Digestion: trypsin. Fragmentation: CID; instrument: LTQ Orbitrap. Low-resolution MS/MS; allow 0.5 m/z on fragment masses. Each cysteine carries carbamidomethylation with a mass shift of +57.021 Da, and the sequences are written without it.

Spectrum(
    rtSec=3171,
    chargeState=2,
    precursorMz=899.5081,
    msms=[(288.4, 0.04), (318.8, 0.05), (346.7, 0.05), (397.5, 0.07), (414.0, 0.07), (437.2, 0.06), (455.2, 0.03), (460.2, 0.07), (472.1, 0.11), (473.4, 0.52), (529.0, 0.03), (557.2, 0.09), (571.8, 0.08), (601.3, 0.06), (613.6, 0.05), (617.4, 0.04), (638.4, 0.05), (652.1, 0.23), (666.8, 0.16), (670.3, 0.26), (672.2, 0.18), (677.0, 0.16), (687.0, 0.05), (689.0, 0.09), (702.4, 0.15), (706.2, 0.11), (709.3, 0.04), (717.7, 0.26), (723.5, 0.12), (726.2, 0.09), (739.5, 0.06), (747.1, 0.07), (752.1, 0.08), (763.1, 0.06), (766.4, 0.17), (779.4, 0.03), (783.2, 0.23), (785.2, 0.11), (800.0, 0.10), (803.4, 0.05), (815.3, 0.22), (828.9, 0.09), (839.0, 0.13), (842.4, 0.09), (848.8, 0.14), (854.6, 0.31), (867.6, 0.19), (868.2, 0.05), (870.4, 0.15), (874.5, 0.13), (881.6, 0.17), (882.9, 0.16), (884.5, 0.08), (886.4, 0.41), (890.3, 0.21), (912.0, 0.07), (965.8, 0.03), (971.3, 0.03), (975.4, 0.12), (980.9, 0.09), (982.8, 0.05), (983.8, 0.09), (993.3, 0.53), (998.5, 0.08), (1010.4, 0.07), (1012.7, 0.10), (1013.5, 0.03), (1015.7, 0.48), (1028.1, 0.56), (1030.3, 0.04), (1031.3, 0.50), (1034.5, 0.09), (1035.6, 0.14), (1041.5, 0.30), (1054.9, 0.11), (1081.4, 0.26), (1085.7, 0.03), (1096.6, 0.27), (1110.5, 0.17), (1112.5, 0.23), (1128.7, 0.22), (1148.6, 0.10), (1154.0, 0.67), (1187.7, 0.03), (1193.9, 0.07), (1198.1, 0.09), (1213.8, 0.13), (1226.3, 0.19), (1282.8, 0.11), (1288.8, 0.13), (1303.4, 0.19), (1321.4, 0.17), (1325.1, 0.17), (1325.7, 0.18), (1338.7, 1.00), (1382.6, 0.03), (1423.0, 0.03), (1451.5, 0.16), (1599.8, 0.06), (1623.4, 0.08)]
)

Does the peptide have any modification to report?
Nope.

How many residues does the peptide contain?
Its length is 16 residues.

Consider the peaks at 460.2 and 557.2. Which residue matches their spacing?
Difference 97.0, in line with proline (P) (residue mass 97.1).

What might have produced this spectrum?
MSQLPLIEAITQGQLR (high, 99%)

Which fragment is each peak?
[(288.4, "y2+"), (455.2, "y4-H2O+"), (460.2, "b4+"), (473.4, "y4+"), (557.2, "b5+"), (601.3, "y5+"), (670.3, "b6+"), (702.4, "y6+"), (766.4, "b7-NH3+"), (815.3, "y7+"), (884.5, "a8+"), (886.4, "y8+"), (890.3, "prec-H2O++"), (998.5, "y9-NH3+"), (1015.7, "y9+"), (1096.6, "b10+"), (1128.7, "y10+"), (1325.7, "b12+"), (1338.7, "y12+"), (1382.6, "b13+")]

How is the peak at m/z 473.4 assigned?
m/z 473.4 represents y4+, namely the last 4 residues (GQLR), charge 1+.

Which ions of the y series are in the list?
y2, y4, y5, y6, y7, y8, y9, y10 and y12.

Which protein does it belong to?
Large ribosomal subunit protein bL19 (rplS, A0A2T5IAE0), residues 1 to 16.

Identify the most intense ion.
What appears at m/z 1338.7 is y12+, namely the last 12 residues (PLIEAITQGQLR), charge 1+.